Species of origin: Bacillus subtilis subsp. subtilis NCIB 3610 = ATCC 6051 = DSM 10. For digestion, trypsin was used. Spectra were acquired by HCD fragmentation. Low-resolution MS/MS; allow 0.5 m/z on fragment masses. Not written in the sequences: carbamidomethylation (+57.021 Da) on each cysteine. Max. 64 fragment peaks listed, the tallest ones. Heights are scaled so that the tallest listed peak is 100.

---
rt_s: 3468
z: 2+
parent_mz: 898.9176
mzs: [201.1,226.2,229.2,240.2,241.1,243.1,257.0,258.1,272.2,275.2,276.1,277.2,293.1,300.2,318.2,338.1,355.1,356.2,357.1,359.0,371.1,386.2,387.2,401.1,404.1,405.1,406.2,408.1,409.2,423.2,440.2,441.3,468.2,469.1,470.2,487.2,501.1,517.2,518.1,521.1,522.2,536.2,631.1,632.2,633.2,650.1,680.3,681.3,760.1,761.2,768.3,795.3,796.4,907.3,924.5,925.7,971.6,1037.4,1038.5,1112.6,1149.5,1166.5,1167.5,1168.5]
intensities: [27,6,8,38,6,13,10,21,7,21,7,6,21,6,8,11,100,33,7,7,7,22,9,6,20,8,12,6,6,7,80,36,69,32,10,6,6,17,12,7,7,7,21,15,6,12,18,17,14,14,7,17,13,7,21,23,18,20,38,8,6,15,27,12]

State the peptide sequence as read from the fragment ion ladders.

Precursor at m/z 898.9176 and 2+, hence neutral mass 1795.821 Da.

y ions in order from the C-terminus, measured from water plus a proton (19.018):
y2 275.2: +256.2 = tentatively K/Q + K/Q
y3 404.1: +128.9 = E
y4 517.2: +113.1 = L/I
y5 680.3: +163.1 = Y
y6 795.3: +115.0 = D
y7 924.5: +129.2 = E
y8 1037.4: +112.9 = L/I
y9 1166.5: +129.1 = E
What remains between the final y ion and the whole peptide (MH+)? 630.3 = unidentified residues

Beginning at a proton (1.007), read the b ions from the N-terminus:
b ion 240.2: +239.2 = unidentified residues
b ion 355.1: +114.9 = D
b ion 468.2: +113.1 = L/I
b ion 631.1: +162.9 = Y
b ion 760.1: +129.0 = E

That gives [239.2]DLYELEDYLE[256.2]; these steps do not settle the rest. Each L may be isoleucine.

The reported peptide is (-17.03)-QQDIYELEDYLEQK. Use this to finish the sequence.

239.2 = (-17.03)-QQ (calculated 239.091)
256.2 = QK (calculated 256.154)
Whole peptide: calculated 1795.815 Da, measured 1795.821.

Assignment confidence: 99%
Interpreted peaks: {"b2+": 240.2, "y2-H2O+": 257.0, "y2-NH3+": 258.1, "y2+": 275.2, "b3-NH3+": 338.1, "b3+": 355.1, "b3+ isotope": 356.2, "y3-H2O+": 386.2, "y3+": 404.1, "y3+ isotope": 405.1, "a4+": 440.2, "b4+": 468.2, "y4+": 517.2, "b5+": 631.1, "y5+": 680.3, "b6+": 760.1, "y6+": 795.3, "y7-NH3+": 907.3, "y7+": 924.5, "y8+": 1037.4, "y9-NH3+": 1149.5, "y9+": 1166.5}